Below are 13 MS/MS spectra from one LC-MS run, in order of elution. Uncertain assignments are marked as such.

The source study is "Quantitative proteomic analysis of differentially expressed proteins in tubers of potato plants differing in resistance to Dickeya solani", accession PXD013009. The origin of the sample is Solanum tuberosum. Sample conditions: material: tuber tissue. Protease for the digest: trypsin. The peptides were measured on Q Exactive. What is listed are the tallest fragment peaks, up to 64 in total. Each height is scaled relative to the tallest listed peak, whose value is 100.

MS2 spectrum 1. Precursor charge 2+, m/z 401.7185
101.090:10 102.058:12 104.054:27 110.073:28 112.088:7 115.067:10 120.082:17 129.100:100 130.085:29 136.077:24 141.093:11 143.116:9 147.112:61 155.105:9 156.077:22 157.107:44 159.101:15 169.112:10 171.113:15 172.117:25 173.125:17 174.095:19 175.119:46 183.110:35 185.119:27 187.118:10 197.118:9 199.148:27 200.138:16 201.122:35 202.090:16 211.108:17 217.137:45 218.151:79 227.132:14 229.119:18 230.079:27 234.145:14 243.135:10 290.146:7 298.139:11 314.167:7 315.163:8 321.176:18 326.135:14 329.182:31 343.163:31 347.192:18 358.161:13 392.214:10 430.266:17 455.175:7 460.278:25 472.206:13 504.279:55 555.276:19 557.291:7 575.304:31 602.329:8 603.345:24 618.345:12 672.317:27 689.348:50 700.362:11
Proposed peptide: LNDLEAK
Assignment confidence: very high
Not ruled out: none close
Chemical formula: C34H59N9O13
Precursor error: -1.0 ppm
Stretches of unproven order: none
Identified fragments: y1-NH3 (130.085); y1 (147.112); a2 (200.138); y2-NH3 (201.122); b2-NH3 (211.108); y2 (218.151); a3 (315.163); b3-NH3 (326.135); y3-H2O (329.182); b3 (343.163); y3 (347.192); DLE internal (358.161); y4 (460.278); NDLE internal (472.206); y5-H2O (557.291); y5 (575.304); y6-NH3 (672.317); y6 (689.348)

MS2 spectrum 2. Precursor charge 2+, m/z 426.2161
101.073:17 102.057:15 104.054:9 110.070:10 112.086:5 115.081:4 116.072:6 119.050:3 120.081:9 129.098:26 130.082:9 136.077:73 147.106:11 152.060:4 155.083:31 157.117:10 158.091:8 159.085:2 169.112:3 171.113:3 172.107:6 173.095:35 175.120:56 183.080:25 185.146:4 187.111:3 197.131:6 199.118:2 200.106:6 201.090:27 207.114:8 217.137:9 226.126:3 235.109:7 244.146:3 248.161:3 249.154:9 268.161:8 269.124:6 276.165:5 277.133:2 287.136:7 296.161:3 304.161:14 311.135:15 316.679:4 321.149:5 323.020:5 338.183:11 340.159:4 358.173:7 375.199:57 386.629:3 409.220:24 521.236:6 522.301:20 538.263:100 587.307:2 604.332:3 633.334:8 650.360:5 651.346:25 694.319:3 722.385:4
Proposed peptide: EAIYAER
Assignment confidence: very high
Not ruled out: none close
Chemical formula: C37H58N10O13
Precursor error: -1.0 ppm
Stretches of unproven order: none
Identified fragments: immonium R-NH3 (112.086); immonium Y (136.077); y1-NH3 (158.091); y1 (175.120); b2-H2O (183.080); b2 (201.090); YA-CO internal (207.114); YA internal (235.109); y2-NH3 (287.136); b3-H2O (296.161); y2 (304.161); y3-NH3 (358.173); y3 (375.199); y4-NH3 (521.236); y4 (538.263); y5-H2O (633.334); y5 (651.346); y6 (722.385)

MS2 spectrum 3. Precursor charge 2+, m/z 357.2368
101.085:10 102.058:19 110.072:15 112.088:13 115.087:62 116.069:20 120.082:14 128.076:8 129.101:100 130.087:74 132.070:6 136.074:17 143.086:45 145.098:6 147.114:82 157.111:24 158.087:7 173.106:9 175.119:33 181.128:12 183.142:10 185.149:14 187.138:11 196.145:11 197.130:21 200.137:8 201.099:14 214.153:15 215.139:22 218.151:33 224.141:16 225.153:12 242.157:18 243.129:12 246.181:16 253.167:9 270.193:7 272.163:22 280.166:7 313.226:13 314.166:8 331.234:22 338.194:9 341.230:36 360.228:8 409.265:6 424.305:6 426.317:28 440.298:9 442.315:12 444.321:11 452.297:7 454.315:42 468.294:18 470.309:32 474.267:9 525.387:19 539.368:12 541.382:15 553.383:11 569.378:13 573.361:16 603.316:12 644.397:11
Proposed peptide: KKPAAAK
Assignment confidence: very low
Not ruled out: none close
Identified fragments: y1-H2O (129.101); y1-NH3 (130.087); y1 (147.114); y2 (218.151); y3-NH3 (272.163); y4 (360.228)

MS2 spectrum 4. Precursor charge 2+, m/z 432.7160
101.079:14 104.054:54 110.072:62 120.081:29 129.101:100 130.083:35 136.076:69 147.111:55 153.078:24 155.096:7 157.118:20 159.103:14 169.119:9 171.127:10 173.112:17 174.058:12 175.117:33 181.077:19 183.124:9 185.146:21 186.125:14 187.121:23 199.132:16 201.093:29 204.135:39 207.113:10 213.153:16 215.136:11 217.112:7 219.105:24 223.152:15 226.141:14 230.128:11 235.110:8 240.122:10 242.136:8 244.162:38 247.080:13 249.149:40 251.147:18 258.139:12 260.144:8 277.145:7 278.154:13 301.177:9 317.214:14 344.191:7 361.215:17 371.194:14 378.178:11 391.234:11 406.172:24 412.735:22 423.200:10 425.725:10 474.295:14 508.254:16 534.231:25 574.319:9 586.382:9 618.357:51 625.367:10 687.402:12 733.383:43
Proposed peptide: MDGSISVR
Assignment confidence: moderate
Not ruled out: none close
Identified fragments: immonium M (104.054); y1 (175.117); y3-NH3 (344.191); y3 (361.215); y4 (474.295); y6 (618.357); y7 (733.383)

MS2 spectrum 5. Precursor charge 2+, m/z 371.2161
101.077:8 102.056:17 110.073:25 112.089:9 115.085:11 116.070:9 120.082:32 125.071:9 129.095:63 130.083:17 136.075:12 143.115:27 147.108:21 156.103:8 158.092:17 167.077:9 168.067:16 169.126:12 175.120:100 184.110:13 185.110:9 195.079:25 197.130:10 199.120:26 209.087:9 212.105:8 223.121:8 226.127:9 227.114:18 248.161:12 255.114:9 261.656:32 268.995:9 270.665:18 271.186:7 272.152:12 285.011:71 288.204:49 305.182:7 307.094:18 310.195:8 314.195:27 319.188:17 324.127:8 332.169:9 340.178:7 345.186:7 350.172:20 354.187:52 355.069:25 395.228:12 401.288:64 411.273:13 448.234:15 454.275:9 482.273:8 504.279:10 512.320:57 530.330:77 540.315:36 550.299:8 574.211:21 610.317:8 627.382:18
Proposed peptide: GPGELLR
Assignment confidence: very low
Not ruled out: GGPELLR - very low
The peaks leave doubt about the order of one residue pair.
Identified fragments (best match): immonium E (102.056); y1-NH3 (158.092); y1 (175.120); a3 (184.110); b3 (212.105); y2 (288.204); y3 (401.288); y4-H2O (512.320); y4 (530.330)

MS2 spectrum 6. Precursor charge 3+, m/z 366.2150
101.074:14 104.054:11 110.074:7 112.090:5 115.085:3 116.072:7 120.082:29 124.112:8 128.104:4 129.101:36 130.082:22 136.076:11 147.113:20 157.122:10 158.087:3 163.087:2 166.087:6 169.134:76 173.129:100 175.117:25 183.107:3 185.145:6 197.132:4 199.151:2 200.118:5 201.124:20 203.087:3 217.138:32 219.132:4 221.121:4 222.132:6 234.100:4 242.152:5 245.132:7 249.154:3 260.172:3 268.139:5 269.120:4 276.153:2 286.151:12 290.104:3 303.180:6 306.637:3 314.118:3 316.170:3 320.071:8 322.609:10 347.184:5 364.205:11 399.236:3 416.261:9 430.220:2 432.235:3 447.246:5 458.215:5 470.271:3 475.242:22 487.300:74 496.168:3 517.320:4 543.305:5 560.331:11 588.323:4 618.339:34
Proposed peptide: not identified

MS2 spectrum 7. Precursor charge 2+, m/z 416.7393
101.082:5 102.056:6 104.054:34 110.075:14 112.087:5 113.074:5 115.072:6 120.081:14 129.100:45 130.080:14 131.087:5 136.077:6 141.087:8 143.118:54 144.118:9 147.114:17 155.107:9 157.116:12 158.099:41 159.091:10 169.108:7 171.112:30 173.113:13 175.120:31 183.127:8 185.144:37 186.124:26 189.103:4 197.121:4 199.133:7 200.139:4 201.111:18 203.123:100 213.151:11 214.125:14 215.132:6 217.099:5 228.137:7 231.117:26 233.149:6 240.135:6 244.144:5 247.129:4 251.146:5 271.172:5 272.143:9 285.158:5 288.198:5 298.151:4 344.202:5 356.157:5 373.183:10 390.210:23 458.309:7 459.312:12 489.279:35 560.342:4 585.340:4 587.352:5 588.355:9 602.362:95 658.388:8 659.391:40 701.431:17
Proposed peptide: MVLVTNR
Assignment confidence: high
Not ruled out: none close
Chemical formula: C35H65N11O10S
Precursor error: +0.5 ppm
Stretches of unproven order: T5-N6
Identified fragments: immonium M (104.054); immonium R-NH3 (112.087); y1 (175.120); a2 (203.123); b2 (231.117); b3 (344.202); y3-NH3 (373.183); y3 (390.210); y4 (489.279); y5-NH3 (585.340); y5 (602.362); y6 (701.431)

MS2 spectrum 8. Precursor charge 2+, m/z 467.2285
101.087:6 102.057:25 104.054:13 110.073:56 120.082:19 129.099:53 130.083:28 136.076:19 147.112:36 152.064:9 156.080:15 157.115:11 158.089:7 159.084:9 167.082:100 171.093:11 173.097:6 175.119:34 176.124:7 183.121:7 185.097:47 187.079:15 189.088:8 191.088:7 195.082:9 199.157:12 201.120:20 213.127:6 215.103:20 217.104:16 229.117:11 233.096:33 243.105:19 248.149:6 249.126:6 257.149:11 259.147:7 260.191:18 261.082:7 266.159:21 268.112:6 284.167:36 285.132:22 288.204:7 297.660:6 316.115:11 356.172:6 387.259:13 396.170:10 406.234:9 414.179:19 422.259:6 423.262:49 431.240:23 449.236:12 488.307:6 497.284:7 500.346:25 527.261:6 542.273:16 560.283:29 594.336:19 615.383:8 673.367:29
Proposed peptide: EMIEFHK
Assignment confidence: high
Not ruled out: none close
Chemical formula: C42H64N10O12S
Precursor error: -0.2 ppm
Stretches of unproven order: E1-M2, F5-H6
Identified fragments: a1 (102.057); immonium M (104.054); immonium H (110.073); immonium F (120.082); y1 (147.112); a2 (233.096); y2-H2O (266.159); EFH internal (414.179); y3 (431.240); IEFH internal (527.261); y4-H2O (542.273); y4 (560.283); y5 (673.367)

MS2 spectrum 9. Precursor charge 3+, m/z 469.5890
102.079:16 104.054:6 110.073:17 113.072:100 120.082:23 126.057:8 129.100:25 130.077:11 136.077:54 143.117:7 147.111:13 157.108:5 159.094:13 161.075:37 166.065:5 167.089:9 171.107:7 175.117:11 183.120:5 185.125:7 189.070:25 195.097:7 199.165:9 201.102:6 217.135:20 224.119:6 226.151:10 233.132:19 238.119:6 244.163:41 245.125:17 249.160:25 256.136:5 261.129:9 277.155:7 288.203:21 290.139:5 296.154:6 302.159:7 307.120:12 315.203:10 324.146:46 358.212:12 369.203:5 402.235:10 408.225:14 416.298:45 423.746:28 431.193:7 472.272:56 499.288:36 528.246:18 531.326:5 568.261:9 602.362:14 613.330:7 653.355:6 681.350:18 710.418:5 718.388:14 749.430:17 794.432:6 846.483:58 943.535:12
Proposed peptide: WHPFLLNPSAPK
Assignment confidence: very high
Not ruled out: none close
Chemical formula: C69H99N17O15
Precursor error: -3.9 ppm
Stretches of unproven order: W1-H2, P3-F4
Identified fragments: immonium H (110.073); immonium F (120.082); y1 (147.111); immonium W (159.094); y2 (244.163); a2 (296.154); y3 (315.203); b2 (324.146); PFL internal (358.212); y4 (402.235); y5 (499.288); b4 (568.261); y6 (613.330); a5 (653.355); b5 (681.350); b6 (794.432)
Probable co-eluting peptide: GMIYPPFADIRK, charge 3, m/z 469.92; its peaks: b2 (189.070); y3 (416.298); y4 (531.326); y5 (602.362); y6 (749.430); y7 (846.483); y8 (943.535)

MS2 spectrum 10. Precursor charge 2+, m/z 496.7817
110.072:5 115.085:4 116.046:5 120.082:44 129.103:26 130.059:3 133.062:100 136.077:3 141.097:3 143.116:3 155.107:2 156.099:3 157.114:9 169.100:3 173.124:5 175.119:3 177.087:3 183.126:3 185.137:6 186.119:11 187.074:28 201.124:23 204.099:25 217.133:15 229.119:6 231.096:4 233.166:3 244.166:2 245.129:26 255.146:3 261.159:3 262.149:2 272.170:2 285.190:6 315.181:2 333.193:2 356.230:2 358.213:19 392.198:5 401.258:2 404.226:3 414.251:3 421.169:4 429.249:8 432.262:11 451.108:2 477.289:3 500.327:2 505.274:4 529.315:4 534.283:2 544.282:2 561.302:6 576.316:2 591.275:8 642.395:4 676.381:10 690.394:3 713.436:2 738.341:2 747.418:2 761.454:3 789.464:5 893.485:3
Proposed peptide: KPFIFGGLN
Assignment confidence: very low
Not ruled out: none close
Identified fragments: immonium F (120.082); y1 (133.062); y2-NH3 (229.119); PFI internal (358.213); b6 (690.394); b7 (747.418)

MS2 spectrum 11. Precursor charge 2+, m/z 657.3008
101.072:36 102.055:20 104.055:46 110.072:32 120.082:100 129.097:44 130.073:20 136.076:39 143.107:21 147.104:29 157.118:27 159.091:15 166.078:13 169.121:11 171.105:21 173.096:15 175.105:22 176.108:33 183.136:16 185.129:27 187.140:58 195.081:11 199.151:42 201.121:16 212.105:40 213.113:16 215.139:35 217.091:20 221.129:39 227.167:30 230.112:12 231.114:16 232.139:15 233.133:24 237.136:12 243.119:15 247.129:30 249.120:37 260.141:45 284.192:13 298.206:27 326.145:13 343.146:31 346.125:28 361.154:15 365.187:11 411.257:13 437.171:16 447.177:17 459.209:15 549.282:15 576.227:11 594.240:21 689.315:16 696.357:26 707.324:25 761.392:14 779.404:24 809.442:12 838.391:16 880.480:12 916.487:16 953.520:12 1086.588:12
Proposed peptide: FTSEEIMQTID
Assignment confidence: moderate
Not ruled out: none close
Identified fragments: immonium Q (101.072); immonium E (102.055); immonium M (104.055); immonium F (120.082); a2 (221.129); b2-H2O (231.114); y2 (247.129); b2 (249.120); MQT-H2O internal (343.146); SEE internal (346.125); MQT internal (361.154); y4-NH3 (459.209); b5-H2O (576.227); b5 (594.240); b6-H2O (689.315); b6 (707.324)

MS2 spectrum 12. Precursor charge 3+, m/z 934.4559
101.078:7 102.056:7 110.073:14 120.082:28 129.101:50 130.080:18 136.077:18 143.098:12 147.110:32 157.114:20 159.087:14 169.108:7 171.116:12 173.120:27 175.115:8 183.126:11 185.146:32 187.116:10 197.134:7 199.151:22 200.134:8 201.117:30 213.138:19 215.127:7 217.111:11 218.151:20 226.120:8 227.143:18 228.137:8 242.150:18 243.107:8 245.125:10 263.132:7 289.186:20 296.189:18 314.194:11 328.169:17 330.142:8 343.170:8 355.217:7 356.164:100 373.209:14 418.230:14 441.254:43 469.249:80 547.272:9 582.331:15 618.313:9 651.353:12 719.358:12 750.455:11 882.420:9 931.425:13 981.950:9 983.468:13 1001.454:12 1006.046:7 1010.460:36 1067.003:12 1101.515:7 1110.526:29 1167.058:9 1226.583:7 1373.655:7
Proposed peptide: (-17.03)-QMLLLSLGTGTNSEFDKTYTAEEAAK
Assignment confidence: very high
Not ruled out: none close
Chemical formula: C122H193N29O44S
Precursor error: -0.6 ppm
Stretches of unproven order: Q1-L3, G10-E14, D16-K17
Identified fragments: immonium E (102.056); immonium F (120.082); y1-H2O (129.101); immonium Y (136.077); y1 (147.110); y2 (218.151); y3 (289.186); a3 (328.169); b3 (356.164); y4 (418.230); a4 (441.254); b4 (469.249); y5 (547.272); b5 (582.331); y6 (618.313); b6-H2O (651.353); y7 (719.358); y8 (882.420); y17(2+) (931.425); y18(2+) (981.950); y9 (983.468); y19-H2O(2+) (1001.454); y19(2+) (1010.460); y20(2+) (1067.003); y21-H2O(2+) (1101.515); y21(2+) (1110.526); y22(2+) (1167.058); y11 (1226.583); y12 (1373.655)

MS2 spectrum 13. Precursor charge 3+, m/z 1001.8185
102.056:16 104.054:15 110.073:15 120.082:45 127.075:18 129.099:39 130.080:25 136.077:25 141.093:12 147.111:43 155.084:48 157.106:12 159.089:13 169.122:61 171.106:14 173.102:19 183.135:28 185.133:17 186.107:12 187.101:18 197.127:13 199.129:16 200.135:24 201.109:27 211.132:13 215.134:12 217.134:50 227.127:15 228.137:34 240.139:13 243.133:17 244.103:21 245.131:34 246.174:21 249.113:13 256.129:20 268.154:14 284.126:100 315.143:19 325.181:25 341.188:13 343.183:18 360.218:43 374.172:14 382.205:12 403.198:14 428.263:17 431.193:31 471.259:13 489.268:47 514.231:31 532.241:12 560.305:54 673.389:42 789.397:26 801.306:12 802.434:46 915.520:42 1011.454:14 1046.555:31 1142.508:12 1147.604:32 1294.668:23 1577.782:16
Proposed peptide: LMEGDNTGPINIGNPGEFTMLELAENVK
Assignment confidence: high
Not ruled out: none close
Chemical formula: C129H207N33O45S2
Precursor error: -0.9 ppm
Stretches of unproven order: L1-M2, D5-N11, I12-N14, P15-E17, N26-V27
Identified fragments: immonium M (104.054); immonium F (120.082); y1 (147.111); a2 (217.134); LE internal (243.133); b2 (245.131); TGP internal (256.129); y3 (360.218); b3 (374.172); a4 (403.198); b4 (431.193); y4-H2O (471.259); y4 (489.268); PGEFT internal (532.241); y5 (560.305); y6 (673.389); y14(2+) (789.397); b8-NH3 (801.306); y7 (802.434); y8 (915.520); b10-NH3 (1011.454); y9 (1046.555); b11 (1142.508); y10 (1147.604); y11 (1294.668); y14 (1577.782)